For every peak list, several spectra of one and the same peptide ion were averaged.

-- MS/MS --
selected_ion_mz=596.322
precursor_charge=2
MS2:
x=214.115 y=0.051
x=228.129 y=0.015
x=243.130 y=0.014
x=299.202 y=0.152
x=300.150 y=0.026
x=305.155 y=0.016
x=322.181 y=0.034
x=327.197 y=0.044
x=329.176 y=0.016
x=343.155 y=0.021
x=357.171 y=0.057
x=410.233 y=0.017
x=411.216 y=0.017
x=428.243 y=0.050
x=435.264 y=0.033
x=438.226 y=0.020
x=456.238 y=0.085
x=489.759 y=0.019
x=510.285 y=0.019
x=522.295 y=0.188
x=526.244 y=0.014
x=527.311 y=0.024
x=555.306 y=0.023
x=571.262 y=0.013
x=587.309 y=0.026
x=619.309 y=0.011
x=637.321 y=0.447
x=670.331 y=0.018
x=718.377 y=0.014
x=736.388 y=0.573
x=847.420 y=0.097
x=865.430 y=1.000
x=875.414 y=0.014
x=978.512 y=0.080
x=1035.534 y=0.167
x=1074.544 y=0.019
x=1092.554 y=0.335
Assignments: b3 (214.115), GGI internal (228.129), IE internal (243.130), a4 (299.202), GIE internal (300.150), y2-NH3 (305.155), y2 (322.181), b4 (327.197), GGIE internal (357.171), a5 (428.243), y3 (435.264), b5-H2O (438.226), b5 (456.238), y8²⁺ (489.759), y4 (522.295), a6 (527.311), b6 (555.306), parent-H2O²⁺ (587.309), y5-H2O (619.309), y5 (637.321), b7 (670.331), y6-H2O (718.377), y6 (736.388), y7-H2O (847.420), y7 (865.430), y8 (978.512), y9 (1035.534), y10-H2O (1074.544), y10 (1092.554)
Matches:
1. VGGIEVDSLFR, 99%
Monoisotopic mass: 1190.6295 Da
Share of listed intensity explained: 97%
Order not shown by the fragments: F10-R11

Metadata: The material is from Zea mays. Precursor fragmentation: CID.